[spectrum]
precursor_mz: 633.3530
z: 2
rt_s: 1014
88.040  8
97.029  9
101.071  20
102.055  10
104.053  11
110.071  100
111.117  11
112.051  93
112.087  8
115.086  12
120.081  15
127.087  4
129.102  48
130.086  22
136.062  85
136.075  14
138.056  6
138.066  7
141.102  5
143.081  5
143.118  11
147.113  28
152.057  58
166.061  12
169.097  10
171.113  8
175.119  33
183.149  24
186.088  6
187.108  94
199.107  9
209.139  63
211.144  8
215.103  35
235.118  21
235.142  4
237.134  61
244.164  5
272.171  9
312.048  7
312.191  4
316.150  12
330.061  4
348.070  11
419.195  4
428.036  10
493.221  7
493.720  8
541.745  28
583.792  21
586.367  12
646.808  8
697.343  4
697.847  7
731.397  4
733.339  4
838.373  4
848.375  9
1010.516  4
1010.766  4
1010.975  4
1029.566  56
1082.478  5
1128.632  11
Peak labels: 101.071: Imm-Q | 102.055: Imm-E | 110.071: Imm-H | 112.087: Imm-R-NH3 | 175.119: y1 | 209.139: a2 | 237.134: b2 | 731.397: y7 | 1029.566: y10 | 1128.632: y11
Match: HVGQIETAAALR [0.90]
Molecular formula: C54H92N18O17
Calculated mass: 1264.6888 Da
Matched intensity: 29%
Bonds covered: 4 of 11
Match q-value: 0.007
From protein: Histidine ammonia-lyase (hutH, B8H2S1)
Species: Caulobacter vibrioides
Residues whose order the peaks leave open: G3-I5, E6-L11

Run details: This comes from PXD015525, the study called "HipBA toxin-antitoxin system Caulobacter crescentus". Organism of origin: Caulobacter vibrioides NA1000. Experimental condition: strain: NA1000; material: cells; genotype: wild type; time: exponential phase; medium: PYE; extract: SCX fraction, IMAC phosphopeptide enrichment. Digestion of the proteins employed trypsin. Acquisition: HCD on Q Exactive.